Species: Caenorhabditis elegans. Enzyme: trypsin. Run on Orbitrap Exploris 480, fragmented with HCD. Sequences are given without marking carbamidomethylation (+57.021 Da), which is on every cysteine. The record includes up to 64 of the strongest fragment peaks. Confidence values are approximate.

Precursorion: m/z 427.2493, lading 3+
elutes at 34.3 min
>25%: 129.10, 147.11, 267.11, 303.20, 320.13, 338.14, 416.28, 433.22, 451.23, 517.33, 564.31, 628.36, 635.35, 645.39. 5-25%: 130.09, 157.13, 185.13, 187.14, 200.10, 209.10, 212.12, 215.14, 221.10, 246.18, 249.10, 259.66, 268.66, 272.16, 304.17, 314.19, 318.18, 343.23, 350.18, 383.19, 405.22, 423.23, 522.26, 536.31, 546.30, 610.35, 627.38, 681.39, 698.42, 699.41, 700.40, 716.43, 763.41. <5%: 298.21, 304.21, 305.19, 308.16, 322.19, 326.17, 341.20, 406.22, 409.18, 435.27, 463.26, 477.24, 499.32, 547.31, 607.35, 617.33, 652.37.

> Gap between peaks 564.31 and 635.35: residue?
The two peaks differ by 71.04; this matches alanine (A), residue mass 71.04.

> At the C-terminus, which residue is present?
That is lysine (K).

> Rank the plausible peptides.
EHALLAQTLGVK 99%

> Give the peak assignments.
147.11: y1 +K
246.18: y2 +V
303.20: y3 +G
416.28: y4 +L
517.33: y5 +T
645.39: y6 +Q
716.43: y7 +A
267.11: b2 +EH
338.14: b3 +A
451.23: b4 +L
564.31: b5 +L
635.35: b6 +A
318.18: b6(2+)
763.41: b7 +Q
129.10: y1-H2O
130.09: y1-NH3
499.32: y5-H2O
627.38: y6-H2O
628.36: y6-NH3
314.19: y6-H2O(2+)
698.42: y7-H2O
249.10: b2-H2O
320.13: b3-H2O
433.22: b4-H2O
546.30: b5-H2O
617.33: b6-H2O
423.23: a4
536.31: a5
607.35: a6
157.13: int. AL-CO
185.13: int. AL
187.14: int. TL-CO
200.10: int. AQ
209.10: int. HA
215.14: int. TL
272.16: int. TLG
298.21: int. ALL
322.19: int. HAL
435.27: int. HALL

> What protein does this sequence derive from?
Elongation factor 1-alpha (eef-1A.1, P53013), residues 135 to 146.

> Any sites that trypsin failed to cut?
The peptide contains none.

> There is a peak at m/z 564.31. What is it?
For m/z 564.31, the assignment is b5: the first 5 residues (EHALL), charge 1+.

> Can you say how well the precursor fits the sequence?
The theoretical value, m/z 427.2505, yields a relative error of -2.7 ppm.